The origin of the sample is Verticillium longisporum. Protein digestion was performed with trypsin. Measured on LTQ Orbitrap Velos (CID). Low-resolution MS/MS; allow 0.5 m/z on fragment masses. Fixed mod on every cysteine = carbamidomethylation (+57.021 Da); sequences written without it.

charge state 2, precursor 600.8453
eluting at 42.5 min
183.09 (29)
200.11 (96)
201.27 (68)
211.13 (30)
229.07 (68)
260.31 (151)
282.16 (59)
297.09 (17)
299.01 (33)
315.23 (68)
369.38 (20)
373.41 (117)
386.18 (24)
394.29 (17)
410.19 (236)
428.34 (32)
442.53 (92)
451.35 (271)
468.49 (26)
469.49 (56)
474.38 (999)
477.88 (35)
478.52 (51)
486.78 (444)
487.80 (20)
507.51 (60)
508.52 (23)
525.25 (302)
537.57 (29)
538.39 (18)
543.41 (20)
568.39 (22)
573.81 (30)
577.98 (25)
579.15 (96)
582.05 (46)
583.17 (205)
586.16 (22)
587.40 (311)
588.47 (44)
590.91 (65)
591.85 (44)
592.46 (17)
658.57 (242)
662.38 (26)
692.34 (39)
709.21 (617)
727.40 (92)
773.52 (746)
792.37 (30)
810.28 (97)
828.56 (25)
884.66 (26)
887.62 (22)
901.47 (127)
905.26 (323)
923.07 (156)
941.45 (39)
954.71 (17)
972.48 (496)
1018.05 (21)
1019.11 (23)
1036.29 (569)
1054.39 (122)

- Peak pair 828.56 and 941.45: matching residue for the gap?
  The gap is 112.89, which matches leucine or isoleucine (L/I), residue mass 113.08.

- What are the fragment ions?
  260.31 is y2; 373.41 is y3; 474.38 is y4; 587.40 is y5; 658.57 is y6; 773.52 is y7; 901.47 is y8; 451.35 is y8(2+); 972.48 is y9; 486.78 is y9(2+); 229.07 is b2; 428.34 is b4; 543.41 is b5; 727.40 is b7; 828.56 is b8; 941.45 is b9; 1054.39 is b10; 884.66 is y8-NH3; 442.53 is y8-H2O(2+); 211.13 is b2-H2O; 282.16 is b3-H2O; 410.19 is b4-H2O; 525.25 is b5-H2O; 810.28 is b8-H2O; 588.47 is y5 iso1

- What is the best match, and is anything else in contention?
  EVAQDAITLLK
Posterior probability: 0.99